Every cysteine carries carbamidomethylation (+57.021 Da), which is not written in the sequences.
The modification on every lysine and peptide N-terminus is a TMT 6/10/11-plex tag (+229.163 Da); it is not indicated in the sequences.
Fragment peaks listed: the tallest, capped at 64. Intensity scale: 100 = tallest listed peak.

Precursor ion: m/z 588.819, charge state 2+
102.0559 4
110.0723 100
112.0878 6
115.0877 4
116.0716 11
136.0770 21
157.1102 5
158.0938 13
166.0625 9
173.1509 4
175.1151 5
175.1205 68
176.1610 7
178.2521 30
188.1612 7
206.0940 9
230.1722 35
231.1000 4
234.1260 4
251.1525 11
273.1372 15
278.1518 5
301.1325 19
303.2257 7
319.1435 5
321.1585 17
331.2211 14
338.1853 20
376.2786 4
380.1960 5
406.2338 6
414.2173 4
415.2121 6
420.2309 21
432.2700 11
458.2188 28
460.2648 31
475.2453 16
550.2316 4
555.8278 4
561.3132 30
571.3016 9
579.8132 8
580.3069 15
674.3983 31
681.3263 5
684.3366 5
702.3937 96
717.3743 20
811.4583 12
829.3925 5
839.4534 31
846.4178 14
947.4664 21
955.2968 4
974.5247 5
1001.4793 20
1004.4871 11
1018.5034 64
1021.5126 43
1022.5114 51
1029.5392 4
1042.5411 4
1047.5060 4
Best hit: TEEIHYR, probability 95%
Modifications: only the fixed ones
Molecular formula: C49[13C]4H82N13[15N]O16
Protein match: PAS modulated sigma54 specific transcriptional regulator, Fis family (Dhaf_2971, B8FYS1)
Position in protein: 407-413
Precursor neutral mass: 1175.623 Da
Fragment matches: {"imm(H)": 110.0723, "b4": 702.3937, "y1": 175.1205, "cleaved tag": 230.1722, "a4": 674.3983, "b5": 839.4534, "b2": 460.2648, "a3": 561.3132, "y3-NH3": 458.2188, "b5²⁺": 420.2309, "imm(Y)": 136.0770, "y5": 717.3743, "y2": 338.1853, "internal HY": 301.1325, "y2-NH3": 321.1585, "y3": 475.2453, "internal HY-CO": 273.1372, "prec-NH3²⁺": 580.3069, "y6": 846.4178, "b1": 331.2211, "y1-NH3": 158.0938, "a5": 811.4583, "a2": 432.2700, "internal IH": 251.1525, "b3-H2O": 571.3016, "prec-H2O²⁺": 579.8132, "a1": 303.2257, "imm(R-NH3)": 112.0878, "y6-NH3": 829.3925, "y1-H2O": 157.1102, "internal EIH": 380.1960, "imm(E)": 102.0559, "internal IHY": 414.2173}

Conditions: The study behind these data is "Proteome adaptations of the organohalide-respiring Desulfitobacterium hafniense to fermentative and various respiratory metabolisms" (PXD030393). Sampled organism(s): Desulfitobacterium hafniense DCB-2. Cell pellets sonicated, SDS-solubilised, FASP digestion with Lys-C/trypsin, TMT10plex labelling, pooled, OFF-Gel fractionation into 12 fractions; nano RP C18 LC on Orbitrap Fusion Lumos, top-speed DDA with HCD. The proteins underwent trypsin digestion. Instrument used: Orbitrap Fusion Lumos. Fragmentation used: HCD.